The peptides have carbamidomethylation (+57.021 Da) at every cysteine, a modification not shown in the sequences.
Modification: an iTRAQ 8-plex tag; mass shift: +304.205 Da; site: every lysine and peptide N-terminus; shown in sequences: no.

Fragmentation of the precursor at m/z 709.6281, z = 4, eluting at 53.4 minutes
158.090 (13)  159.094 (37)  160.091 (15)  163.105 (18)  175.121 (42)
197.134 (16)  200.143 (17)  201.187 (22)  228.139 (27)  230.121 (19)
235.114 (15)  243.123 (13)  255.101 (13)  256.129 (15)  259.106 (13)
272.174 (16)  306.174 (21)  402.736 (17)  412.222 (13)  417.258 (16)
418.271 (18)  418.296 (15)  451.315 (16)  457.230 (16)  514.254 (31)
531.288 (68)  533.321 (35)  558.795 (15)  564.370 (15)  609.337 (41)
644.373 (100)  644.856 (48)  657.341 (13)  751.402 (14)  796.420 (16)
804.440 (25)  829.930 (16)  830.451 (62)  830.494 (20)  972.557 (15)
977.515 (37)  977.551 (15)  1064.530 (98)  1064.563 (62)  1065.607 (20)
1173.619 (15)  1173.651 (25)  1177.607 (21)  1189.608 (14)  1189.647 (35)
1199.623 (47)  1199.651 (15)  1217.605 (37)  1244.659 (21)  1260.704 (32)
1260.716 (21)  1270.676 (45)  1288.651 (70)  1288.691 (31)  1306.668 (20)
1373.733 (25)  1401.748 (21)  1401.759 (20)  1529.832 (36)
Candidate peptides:
* LDRDPASGTALQEISFWLNLER (confidence 99%)
Modified residues: only the fixed ones
Explained intensity: 52%
Bonds covered: 15 of 21
Protein: AAA+ ATPase domain-containing protein (DYNC1H1, A0ABI7XU61)
Protein positions: 262-283
Species: Felis catus
Observed mass: 2834.483 Da
Order not fixed by the main ion series: R3-D4, P5-A6, S7-G8, T9-A10, N19-E21
Fragment ions: 158.09 (y(1)-NH3) | 159.09 (W immonium) | 175.12 (y(1)) | 256.13 (int(PAS)) | 402.74 (b(4)²⁺) | 418.30 (b(1)) | 514.25 (y(4)-NH3) | 531.29 (y(4)) | 533.32 (b(2)) | 558.80 (b(8)²⁺) | 644.37 (y(5)) | 644.86 (b(10)²⁺) | 804.44 (b(4)) | 829.93 (b(13)²⁺) | 830.45 (y(6)) | 972.56 (b(6)) | 977.52 (y(7)) | 1064.56 (y(8)) | 1199.62 (b(9)-H2O) | 1270.68 (b(10)-H2O) | 1288.65 (y(10)-H2O) | 1288.69 (b(10)) | 1306.67 (y(10)) | 1401.76 (b(11)) | 1529.83 (b(12))

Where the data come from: Sample species: Felis catus. Experimental condition: time: 7 days post-infection. The peptides result from digestion with trypsin. Run on TripleTOF 5600.